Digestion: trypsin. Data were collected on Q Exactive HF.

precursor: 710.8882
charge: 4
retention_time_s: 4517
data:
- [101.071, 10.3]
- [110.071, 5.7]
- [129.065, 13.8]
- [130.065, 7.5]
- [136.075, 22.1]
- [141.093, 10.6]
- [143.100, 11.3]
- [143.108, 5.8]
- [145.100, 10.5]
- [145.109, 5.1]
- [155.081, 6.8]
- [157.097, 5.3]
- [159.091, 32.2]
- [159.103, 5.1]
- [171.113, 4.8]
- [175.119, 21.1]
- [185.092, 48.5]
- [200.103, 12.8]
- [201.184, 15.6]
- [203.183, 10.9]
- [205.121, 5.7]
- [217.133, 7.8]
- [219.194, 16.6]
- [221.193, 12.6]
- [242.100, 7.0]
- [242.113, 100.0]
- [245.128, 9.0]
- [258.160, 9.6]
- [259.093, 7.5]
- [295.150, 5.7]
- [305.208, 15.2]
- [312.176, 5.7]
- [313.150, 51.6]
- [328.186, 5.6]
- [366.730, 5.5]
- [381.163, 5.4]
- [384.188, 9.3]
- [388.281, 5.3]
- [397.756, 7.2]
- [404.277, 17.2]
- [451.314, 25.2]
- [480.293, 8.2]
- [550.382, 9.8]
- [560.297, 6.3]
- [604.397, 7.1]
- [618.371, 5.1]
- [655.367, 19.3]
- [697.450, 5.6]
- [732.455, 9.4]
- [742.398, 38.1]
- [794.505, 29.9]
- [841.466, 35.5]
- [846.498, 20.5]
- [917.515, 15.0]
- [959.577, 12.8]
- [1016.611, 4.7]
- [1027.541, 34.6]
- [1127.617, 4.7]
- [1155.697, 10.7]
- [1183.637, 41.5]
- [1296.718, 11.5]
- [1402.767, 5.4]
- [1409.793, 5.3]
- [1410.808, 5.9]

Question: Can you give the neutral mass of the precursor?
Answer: Neutral mass = 4 × (m/z − 1.00728) = 2839.524 Da.

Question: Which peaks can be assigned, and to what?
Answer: y1 175.12, y2 312.18, y5 655.37, y5^2+ 328.19, y6 742.40, y7 841.47, y8 1027.54, y10 1183.64, y11 1296.72, y12 1409.79, b2 185.09, b3 242.11, b4 313.15, b5 384.19, y2-17 295.15, a2 157.10, internal AG-28 101.07, internal AG 129.07, internal LG 171.11, internal AGA 200.10, internal PF-28 217.13, internal PF 245.13, immonium H 110.07, immonium W 159.09, y12 13C 1410.81

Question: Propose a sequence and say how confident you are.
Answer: (ac)-AAGAAGGGSDELK(itraq8)LLGVWVSPFVHR
How sure: 99%

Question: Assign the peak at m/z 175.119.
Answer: m/z 175.119: y1, the last residue (R), charge 1+.

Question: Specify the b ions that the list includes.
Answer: b2, b3, b4 and b5.

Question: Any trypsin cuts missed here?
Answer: Missed sites: 1, after K13.